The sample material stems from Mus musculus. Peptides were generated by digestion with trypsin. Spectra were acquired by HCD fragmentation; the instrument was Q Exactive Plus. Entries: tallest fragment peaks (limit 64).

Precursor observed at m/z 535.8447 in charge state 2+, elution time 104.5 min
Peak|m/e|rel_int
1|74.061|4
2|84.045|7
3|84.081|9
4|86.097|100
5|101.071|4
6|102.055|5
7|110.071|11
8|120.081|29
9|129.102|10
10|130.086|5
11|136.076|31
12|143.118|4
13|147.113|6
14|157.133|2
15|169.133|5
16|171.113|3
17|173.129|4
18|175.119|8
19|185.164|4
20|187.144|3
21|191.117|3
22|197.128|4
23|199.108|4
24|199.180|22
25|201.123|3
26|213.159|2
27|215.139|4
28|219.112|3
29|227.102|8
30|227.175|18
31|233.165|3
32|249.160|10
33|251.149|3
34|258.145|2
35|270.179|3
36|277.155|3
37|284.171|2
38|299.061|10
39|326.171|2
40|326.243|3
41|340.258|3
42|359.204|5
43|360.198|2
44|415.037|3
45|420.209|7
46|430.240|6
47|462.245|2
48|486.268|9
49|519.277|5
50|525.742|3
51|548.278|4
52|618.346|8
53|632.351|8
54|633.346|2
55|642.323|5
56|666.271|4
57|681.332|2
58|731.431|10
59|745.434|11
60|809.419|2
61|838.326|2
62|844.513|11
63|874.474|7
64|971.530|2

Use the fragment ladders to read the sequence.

The neutral mass calculated from the precursor m/z 535.8447 and charge 2+ is 1069.675 Da.

Reading from the C-terminal end, the y series starts at water plus a proton (19.018):
y1 147.113: +128.095 = K
y 420.209: +273.096 = a gap consistent with C(+57.02) + L/I, or S + W
y 519.277: +99.068 = V
y 618.346: +99.069 = V
y 731.431: +113.085 = L/I
y 844.513: +113.082 = L/I
Delta (MH+ - last y): 226.17 = a mass that would fit L/I + L/I

b ladder from the N-terminus, baseline proton = 1.007:
b2 227.175: +226.168 = a mass that would fit L/I + L/I
b3 340.258: +113.083 = L/I

The steps fix [226.168 Da]LLVV[273.096 Da]K, where a mass stands for residues that they leave open. Each L may be isoleucine.

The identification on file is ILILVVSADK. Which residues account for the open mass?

IL weighs 226.168, for the gap of 226.168.
SAD weighs 273.096, for the gap of 273.096.
Whole peptide: calculated 1069.675 Da, measured 1069.675.

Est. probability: 99%
Fragment annotation: imm L/I (86.097), a2 (199.180), b2 (227.175), y8 (844.513), y1-H2O (129.102), y7 (731.431), imm K-NH3 (84.081), y6 (618.346), y4 (420.209), y1 (147.113), y1-NH3 (130.086), y5 (519.277), b3 (340.258), internal-ILV (326.243), internal-VSA (258.145)